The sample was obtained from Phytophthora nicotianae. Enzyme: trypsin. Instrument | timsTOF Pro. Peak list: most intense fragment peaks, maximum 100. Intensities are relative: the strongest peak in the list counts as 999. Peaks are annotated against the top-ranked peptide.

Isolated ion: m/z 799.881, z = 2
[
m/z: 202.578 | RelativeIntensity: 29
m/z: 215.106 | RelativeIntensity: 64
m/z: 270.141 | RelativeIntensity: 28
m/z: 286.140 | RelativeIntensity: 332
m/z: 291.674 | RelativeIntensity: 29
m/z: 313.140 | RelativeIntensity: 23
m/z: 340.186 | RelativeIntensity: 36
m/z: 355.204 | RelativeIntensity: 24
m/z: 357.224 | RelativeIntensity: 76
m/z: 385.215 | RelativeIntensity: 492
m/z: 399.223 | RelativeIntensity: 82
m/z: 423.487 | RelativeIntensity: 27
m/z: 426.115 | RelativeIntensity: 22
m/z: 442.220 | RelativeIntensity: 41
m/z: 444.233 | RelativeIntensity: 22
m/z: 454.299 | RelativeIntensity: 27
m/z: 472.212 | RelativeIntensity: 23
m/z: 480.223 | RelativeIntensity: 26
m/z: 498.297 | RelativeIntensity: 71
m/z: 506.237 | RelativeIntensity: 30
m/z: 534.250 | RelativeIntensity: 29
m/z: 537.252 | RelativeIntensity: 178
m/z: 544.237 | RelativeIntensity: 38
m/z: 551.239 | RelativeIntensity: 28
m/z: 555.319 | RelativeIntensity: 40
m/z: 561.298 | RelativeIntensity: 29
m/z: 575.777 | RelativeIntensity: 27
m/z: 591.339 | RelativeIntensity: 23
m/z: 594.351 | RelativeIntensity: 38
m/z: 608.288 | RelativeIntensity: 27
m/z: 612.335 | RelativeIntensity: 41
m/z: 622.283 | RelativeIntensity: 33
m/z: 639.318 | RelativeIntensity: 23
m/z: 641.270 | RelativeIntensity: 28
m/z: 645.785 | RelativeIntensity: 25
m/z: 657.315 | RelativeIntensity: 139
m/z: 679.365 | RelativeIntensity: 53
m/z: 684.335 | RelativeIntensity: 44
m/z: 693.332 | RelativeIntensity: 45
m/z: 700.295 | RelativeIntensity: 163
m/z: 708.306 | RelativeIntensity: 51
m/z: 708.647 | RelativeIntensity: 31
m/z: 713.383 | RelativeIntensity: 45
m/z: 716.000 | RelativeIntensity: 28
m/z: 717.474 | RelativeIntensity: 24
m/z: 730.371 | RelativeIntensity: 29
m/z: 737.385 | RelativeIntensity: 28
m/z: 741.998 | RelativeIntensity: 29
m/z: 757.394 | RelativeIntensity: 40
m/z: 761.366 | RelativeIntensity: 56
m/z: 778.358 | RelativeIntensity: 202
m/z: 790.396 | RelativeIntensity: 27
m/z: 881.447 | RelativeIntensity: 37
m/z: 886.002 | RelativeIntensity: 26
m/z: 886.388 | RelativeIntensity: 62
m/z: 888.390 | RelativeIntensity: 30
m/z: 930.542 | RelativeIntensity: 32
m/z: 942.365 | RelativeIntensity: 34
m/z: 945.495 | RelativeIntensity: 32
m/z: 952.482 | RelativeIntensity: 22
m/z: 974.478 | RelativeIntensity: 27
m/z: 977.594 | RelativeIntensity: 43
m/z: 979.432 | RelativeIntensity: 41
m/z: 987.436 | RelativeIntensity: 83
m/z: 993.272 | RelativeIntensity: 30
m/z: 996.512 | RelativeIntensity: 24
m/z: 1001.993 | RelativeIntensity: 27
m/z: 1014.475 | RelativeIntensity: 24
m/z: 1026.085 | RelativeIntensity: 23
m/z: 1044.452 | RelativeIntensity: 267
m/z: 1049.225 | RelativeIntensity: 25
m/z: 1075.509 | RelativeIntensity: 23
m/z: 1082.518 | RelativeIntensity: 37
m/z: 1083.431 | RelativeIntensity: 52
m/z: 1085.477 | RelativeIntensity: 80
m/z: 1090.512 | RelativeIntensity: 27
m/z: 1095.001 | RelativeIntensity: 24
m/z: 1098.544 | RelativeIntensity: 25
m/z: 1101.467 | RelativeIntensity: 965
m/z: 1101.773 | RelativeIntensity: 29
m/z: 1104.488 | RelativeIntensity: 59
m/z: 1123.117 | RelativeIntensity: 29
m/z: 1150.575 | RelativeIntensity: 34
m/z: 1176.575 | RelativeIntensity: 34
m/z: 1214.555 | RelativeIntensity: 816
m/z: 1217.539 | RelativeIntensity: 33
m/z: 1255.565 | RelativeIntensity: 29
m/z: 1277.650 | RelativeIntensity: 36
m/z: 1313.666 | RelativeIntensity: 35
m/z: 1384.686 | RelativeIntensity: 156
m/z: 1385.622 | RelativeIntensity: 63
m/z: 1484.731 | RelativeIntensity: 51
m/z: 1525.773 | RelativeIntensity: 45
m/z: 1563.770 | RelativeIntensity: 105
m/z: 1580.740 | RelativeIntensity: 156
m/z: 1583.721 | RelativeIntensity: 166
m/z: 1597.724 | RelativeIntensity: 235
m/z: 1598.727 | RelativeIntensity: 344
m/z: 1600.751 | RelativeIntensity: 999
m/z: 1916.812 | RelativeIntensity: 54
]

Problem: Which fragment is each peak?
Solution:
700.295  y6
886.388  y7
987.436  y8
1044.452  y9
1101.467  y10
551.239  y10^2+
1214.555  y11
657.315  y12^2+
215.106  b2
286.140  b3
385.215  b4
498.297  b5
555.319  b6
612.335  b7
713.383  b8
1176.575  b12
881.447  b9-18

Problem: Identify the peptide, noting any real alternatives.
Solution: DVAVIGGTWYGGEM[Oxidation]K - 0.99

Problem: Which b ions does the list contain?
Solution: b2, b3, b4, b5, b6, b7, b8 and b12.

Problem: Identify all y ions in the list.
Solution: y6, y7, y8, y9, y10, y11 and y12.